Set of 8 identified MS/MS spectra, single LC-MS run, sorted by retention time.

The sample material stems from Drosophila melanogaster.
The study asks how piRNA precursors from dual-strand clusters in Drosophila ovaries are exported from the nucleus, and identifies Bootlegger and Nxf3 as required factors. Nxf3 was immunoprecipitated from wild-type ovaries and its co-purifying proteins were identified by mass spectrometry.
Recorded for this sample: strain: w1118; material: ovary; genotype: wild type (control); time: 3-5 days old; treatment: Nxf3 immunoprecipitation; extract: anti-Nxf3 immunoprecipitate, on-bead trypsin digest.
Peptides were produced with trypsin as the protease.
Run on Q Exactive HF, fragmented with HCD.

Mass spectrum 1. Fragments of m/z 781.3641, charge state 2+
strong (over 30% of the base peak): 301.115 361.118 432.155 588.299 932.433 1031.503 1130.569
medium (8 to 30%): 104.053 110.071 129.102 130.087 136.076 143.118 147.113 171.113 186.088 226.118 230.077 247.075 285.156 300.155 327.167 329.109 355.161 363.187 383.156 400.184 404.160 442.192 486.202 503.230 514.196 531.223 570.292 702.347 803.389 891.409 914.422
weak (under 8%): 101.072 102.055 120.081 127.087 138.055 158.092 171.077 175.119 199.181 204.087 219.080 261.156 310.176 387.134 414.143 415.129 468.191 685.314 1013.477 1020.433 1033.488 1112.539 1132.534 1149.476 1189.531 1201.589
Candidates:
1. MDNAVVETNPQTDK - very high, 99%
Matched intensity: 79%
Source protein: Titin (clone 1.14, B7Z0I8)
Organism: Drosophila melanogaster
Precursor neutral mass: 1560.714 Da
Ion assignments: imm Q 101.072, imm E 102.055, imm M 104.053, y1-H2O+ 129.102, y1-NH3+ 130.087, int. AV-CO 143.118, y1+ 147.113, int. NA-CO 158.092, int. AV 171.113, int. NA 186.088, a2+ 219.080, int. PQ 226.118, int. DN 230.077, b2+ 247.075, int. NAV 285.156, int. DNA 301.115, int. PQT 327.167, b3+ 361.118, y3+ 363.187, int. DNAV 400.184, a4+ 404.160, b4-H2O+ 414.143, b4-NH3+ 415.129, b4+ 432.155, int. ETNP 442.192, a5+ 503.230, b5-NH3+ 514.196, b5+ 531.223, y5-H2O+ 570.292, y5+ 588.299, y6-NH3+ 685.314, y6+ 702.347, y7+ 803.389, y8-H2O+ 914.422, y8+ 932.433, y9+ 1031.503, y10+ 1130.569

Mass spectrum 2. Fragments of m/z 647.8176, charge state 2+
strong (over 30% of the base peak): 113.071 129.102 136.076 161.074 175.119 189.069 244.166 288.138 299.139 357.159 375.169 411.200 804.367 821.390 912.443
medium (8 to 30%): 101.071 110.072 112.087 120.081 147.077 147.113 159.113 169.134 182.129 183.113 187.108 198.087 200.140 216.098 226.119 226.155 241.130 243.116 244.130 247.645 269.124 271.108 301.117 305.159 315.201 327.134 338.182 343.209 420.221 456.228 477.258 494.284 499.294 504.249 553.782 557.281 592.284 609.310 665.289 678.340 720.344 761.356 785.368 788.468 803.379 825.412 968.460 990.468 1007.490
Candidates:
1. GMVSVPDDYRR - very high, 98%
Matched intensity: 51%
Source protein: Innexin inx3 (Inx3, Q9VAS7)
Organism: Drosophila melanogaster
Precursor neutral mass: 1293.621 Da
Ion assignments: imm R-NH3 112.087, imm Y 136.076, int. VS-CO 159.113, a2+ 161.074, y1+ 175.119, int. VS 187.108, b2+ 189.069, b3+ 288.138, b4-H2O+ 357.159, b4+ 375.169, y6++ 411.200, b5-H2O+ 456.228, y3-NH3+ 477.258, y3+ 494.284, y8++ 504.249, y9++ 553.782, y4-NH3+ 592.284, y4+ 609.310, y6-H2O+ 803.379, y6-NH3+ 804.367, y6+ 821.390, y8-NH3+ 990.468, y8+ 1007.490

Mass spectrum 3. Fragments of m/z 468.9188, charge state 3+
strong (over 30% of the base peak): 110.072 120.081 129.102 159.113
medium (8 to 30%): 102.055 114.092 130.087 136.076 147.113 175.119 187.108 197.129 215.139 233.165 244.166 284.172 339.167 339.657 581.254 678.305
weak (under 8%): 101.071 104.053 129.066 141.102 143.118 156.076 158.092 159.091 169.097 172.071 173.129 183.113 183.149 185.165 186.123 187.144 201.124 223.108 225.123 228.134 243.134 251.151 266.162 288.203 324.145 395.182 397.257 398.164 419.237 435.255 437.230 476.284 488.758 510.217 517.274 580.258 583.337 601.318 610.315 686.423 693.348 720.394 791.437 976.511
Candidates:
1. SVEINAAHWIHK - very high, 99%
Matched intensity: 46%
Source protein: Drosophila dodeca-satellite protein 1 (Dp1, Q9U982)
Organism: Drosophila melanogaster
Precursor neutral mass: 1403.735 Da
Ion assignments: imm E 102.055, imm H 110.072, y1-H2O+ 129.102, y1-NH3+ 130.087, y1+ 147.113, imm W 159.091, a2+ 159.113, b2-H2O+ 169.097, b2+ 187.108, y2-H2O+ 266.162, y2+ 284.172, int. AHW 395.182, y3+ 397.257, int. HWI 437.230, y8++ 488.758, y4+ 583.337, y5+ 720.394, y6+ 791.437, y8+ 976.511

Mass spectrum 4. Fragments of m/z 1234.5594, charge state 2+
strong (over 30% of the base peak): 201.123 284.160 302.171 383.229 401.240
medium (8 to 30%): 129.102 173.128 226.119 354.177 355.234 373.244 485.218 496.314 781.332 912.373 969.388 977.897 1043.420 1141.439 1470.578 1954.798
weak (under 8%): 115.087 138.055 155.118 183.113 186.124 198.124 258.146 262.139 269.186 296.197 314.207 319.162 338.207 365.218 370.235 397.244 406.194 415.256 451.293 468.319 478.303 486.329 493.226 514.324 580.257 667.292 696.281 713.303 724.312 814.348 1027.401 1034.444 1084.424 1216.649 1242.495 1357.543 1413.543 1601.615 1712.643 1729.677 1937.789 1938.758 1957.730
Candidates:
1. SLTVIPQQMGGNTGGDMGGSSSSGKD - very high, 99%
Matched intensity: 85%
Precursor neutral mass: 2467.104 Da
Ion assignments: a2+ 173.128, b2-H2O+ 183.113, int. GK 186.124, int. PQ-CO 198.124, b2+ 201.123, int. PQ 226.119, y2+ 262.139, b3-H2O+ 284.160, int. LTV-H2O 296.197, b3+ 302.171, int. LTV 314.207, y3+ 319.162, int. PQQ 354.177, a4+ 373.244, b4-H2O+ 383.229, b4+ 401.240, y4+ 406.194, int. PQQM 485.218, a5+ 486.329, y5+ 493.226, b5-H2O+ 496.314, b5+ 514.324, y6+ 580.257, y7+ 667.292, y8+ 724.312, y9+ 781.332, y10+ 912.373, y21-NH3++ 969.388, y21++ 977.897, y11+ 1027.401, y22++ 1034.444, y12+ 1084.424, y13+ 1141.439, y14+ 1242.495, y16+ 1413.543, y17+ 1470.578, y18+ 1601.615, y19-NH3+ 1712.643, y19+ 1729.677, y21+ 1954.798

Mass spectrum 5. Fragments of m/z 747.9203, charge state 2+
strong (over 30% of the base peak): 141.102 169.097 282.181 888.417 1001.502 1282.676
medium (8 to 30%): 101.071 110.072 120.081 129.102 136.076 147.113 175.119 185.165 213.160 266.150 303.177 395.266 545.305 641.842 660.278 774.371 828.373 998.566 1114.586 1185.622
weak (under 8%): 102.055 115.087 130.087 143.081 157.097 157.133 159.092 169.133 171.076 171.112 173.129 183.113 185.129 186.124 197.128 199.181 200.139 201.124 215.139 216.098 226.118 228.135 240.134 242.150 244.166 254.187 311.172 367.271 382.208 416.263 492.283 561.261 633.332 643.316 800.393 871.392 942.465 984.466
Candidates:
1. IVPAILNNDEIQR - very high, 99%
Matched intensity: 69%
Precursor neutral mass: 1493.826 Da
Ion assignments: imm Q 101.071, imm E 102.055, int. PA-CO 141.102, int. AI-CO 157.133, int. PA 169.097, int. VP-CO 169.133, y1+ 175.119, int. AI 185.129, a2+ 185.165, int. VP 197.128, int. LN-CO 200.139, b2+ 213.160, int. LN 228.135, int. IQ 242.150, int. PAI 282.181, y2+ 303.177, int. PAIL 395.266, y3+ 416.263, y4+ 545.305, y11-NH3++ 633.332, y11++ 641.842, y6+ 774.371, y7-NH3+ 871.392, y7+ 888.417, y8-NH3+ 984.466, y8+ 1001.502, y9+ 1114.586, y10+ 1185.622, y11+ 1282.676

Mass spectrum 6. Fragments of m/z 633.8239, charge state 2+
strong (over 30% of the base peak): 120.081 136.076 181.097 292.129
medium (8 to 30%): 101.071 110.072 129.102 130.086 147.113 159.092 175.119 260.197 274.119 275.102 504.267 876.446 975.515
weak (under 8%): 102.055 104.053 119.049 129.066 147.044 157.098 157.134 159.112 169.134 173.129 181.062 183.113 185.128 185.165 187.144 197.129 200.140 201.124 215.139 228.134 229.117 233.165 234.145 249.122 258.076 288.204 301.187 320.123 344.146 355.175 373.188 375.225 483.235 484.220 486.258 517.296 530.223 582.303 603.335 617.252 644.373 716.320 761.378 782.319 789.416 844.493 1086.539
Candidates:
1. YQVSWVEDIK - very high, 99%
Matched intensity: 59%
Source protein: Translocon-associated protein subunit delta (Tapdelta, Q7KLX3)
Organism: Drosophila melanogaster
Precursor neutral mass: 1265.633 Da
Ion assignments: imm Q 101.071, imm E 102.055, y1-H2O+ 129.102, y1-NH3+ 130.086, imm Y 136.076, y1+ 147.113, imm W 159.092, int. QV-CO 200.140, int. VE-CO 201.124, int. QV 228.134, int. VE 229.117, y2+ 260.197, b2-H2O+ 274.119, b2-NH3+ 275.102, b2+ 292.129, int. VED 344.146, b3-H2O+ 373.188, y3+ 375.225, y4-H2O+ 486.258, y4+ 504.267, int. WVED 530.223, y5+ 603.335, y6+ 789.416, y7+ 876.446, y8+ 975.515, y9-NH3+ 1086.539

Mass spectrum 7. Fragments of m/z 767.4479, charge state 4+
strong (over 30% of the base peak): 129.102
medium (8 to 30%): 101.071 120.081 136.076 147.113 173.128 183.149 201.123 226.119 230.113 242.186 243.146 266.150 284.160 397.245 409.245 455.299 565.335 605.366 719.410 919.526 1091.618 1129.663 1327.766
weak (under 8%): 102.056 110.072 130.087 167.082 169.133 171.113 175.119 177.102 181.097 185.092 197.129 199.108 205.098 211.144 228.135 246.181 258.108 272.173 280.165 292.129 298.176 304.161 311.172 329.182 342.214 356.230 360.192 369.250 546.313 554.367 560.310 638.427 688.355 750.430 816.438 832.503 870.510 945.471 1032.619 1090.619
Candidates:
1. IKPSVIYQQEVINKVPTPLSLNPVYVK - high, 90%
Matched intensity: 61%
Source protein: Chorion protein S36 (Cp36, P07182)
Organism: Drosophila melanogaster
Precursor neutral mass: 3065.762 Da
Ion assignments: imm Q 101.071, imm E 102.056, y1-H2O+ 129.102, y1-NH3+ 130.087, imm Y 136.076, y1+ 147.113, b2+ 242.186, y2+ 246.181, int. PSV-H2O 266.150, int. VPT-H2O 280.165, int. PSV 284.160, int. VPT 298.176, int. NPV 311.172, int. NKV 342.214, int. INK 356.230, int. PVY 360.192, int. PSVI 397.245, y3+ 409.245, int. VINK 455.299, int. PSVIY 560.310, y10++ 565.335, y5+ 605.366, b6+ 638.427, y6+ 719.410, b15++ 870.510, y8+ 919.526, y9+ 1032.619, y10+ 1129.663, y12+ 1327.766

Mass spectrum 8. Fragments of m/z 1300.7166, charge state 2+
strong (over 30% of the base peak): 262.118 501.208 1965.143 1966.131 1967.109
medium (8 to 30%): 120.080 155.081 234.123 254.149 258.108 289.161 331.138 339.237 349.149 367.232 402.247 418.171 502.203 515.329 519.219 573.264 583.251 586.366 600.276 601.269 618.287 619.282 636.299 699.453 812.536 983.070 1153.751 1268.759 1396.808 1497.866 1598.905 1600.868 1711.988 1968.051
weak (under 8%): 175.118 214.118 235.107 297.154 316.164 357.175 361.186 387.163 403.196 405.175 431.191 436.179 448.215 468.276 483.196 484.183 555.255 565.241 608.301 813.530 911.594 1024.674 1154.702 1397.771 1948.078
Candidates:
1. NFSSTVPGVITTQDELVLLALINR - very high, 99%
Matched intensity: 67%
Source protein: Methionine--tRNA ligase, cytoplasmic (MetRS, A1ZBE9)
Organism: Drosophila melanogaster
Precursor neutral mass: 2599.419 Da
Ion assignments: imm F 120.080, int. PG 155.081, y1+ 175.118, a2+ 234.123, int. FS 235.107, int. VPG 254.149, b2+ 262.118, y2+ 289.161, b3-H2O+ 331.138, b3+ 349.149, int. PGVI 367.232, y3+ 402.247, b4-H2O+ 418.171, b4+ 436.179, y4+ 515.329, b5-H2O+ 519.219, y5+ 586.366, a6+ 608.301, b6-H2O+ 618.287, b6-NH3+ 619.282, b6+ 636.299, y6+ 699.453, y7+ 812.536, y8+ 911.594, y18++ 983.070, y9+ 1024.674, y11+ 1268.759, y12+ 1396.808, y13+ 1497.866, y14+ 1598.905, y15+ 1711.988, y18-NH3+ 1948.078, y18+ 1965.143, y18+ M+1 1966.131